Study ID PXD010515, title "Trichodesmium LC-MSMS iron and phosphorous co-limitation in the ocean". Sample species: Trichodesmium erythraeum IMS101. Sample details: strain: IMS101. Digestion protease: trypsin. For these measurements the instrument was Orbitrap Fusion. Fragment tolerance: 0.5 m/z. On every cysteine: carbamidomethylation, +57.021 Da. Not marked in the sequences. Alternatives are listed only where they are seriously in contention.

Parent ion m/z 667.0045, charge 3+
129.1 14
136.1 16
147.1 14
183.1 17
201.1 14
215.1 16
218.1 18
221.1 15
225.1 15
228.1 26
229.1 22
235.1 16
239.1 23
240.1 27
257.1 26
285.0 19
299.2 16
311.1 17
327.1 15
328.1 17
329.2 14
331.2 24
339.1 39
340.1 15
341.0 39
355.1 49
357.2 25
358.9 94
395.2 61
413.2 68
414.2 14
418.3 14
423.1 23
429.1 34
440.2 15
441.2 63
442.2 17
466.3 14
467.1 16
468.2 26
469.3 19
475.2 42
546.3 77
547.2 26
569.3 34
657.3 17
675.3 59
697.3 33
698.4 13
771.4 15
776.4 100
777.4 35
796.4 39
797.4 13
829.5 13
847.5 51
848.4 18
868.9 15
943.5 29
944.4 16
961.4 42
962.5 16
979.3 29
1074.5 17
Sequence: (-17.03)-QDTIQQVEINATEAGSLAK
Chance of being right: 0.99
Monoisotopic mass: 1997.9906 Da
Explained intensity: 52%
Backbone bonds with an ion: 16 of 18
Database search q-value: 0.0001
Protein's organism: Trichodesmium erythraeum
Order taken from the database: Q1-T3
What each peak is: y1 = 147.1; y2 = 218.1; y3 = 331.2; y4 = 418.3; y5 = 475.2; y6 = 546.3; y7 = 675.3; y8 = 776.4; y9 = 847.5; y10 = 961.4; y11 = 1074.5; b3 = 328.1; b4 = 441.2; b5 = 569.3; b6 = 697.3; b7 = 796.4; y1-H2O = 129.1; y2-NH3 = 201.1; y7-H2O = 657.3; y9-H2O = 829.5; b4-H2O = 423.1; a4 = 413.2; b4 M+1 = 442.2; y6 M+1 = 547.2; b6 M+1 = 698.4; y8 M+1 = 777.4; b7 M+1 = 797.4; y9 M+1 = 848.4; y10 M+1 = 962.5